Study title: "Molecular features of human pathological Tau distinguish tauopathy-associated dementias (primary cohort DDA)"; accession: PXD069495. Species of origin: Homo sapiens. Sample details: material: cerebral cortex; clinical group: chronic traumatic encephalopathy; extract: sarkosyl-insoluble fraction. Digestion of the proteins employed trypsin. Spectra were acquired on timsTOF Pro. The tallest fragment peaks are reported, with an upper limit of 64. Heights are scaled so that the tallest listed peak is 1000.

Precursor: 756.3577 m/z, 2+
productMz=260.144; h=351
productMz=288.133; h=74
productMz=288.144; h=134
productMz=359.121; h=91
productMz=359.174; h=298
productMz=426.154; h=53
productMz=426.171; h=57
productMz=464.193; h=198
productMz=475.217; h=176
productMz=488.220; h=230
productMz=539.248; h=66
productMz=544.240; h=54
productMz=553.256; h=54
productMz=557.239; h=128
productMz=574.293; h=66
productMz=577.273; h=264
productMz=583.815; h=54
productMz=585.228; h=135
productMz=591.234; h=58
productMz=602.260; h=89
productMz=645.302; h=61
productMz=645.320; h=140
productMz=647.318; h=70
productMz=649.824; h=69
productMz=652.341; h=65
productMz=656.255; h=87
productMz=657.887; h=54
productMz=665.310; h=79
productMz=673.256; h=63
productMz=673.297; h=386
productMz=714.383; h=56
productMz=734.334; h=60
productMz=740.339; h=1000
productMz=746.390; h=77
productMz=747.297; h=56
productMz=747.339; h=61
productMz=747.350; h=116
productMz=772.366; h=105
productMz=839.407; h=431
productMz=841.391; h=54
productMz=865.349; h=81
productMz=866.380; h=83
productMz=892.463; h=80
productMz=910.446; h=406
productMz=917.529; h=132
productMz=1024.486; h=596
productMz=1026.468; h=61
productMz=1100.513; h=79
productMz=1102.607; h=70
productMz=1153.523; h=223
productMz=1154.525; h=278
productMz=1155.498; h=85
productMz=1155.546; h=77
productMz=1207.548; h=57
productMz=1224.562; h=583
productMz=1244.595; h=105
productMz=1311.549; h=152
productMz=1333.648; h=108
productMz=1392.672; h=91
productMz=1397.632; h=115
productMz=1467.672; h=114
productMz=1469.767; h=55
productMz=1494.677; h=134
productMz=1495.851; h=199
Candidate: C[+71.0371]LAENAVYLC[+71.0371]DR
Confidence: very strong, 99%
Modifications: propionamide on C1 and propionamide on C10 | Molecular formula: C63H102N18O21S2 | Monoisotopic mass: 1510.6908 Da | Explained intensity: 61% | Bonds covered: 8 of 11 | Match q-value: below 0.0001 | Residues the ladder does not order: C1-L2, C10-R12
Peaks accounted for: 260.144 a2, 288.133 b2, 359.174 b3, 464.193 y3, 488.220 b4, 577.273 y4, 585.228 b5-NH3, 602.260 b5, 645.302 a6, 673.297 b6, 740.339 y5, 747.350 prec-H2O++, 772.366 b7, 839.407 y6, 910.446 y7, 1024.486 y8, 1153.523 y9, 1154.525 y9 iso1, 1207.548 y10-NH3, 1224.562 y10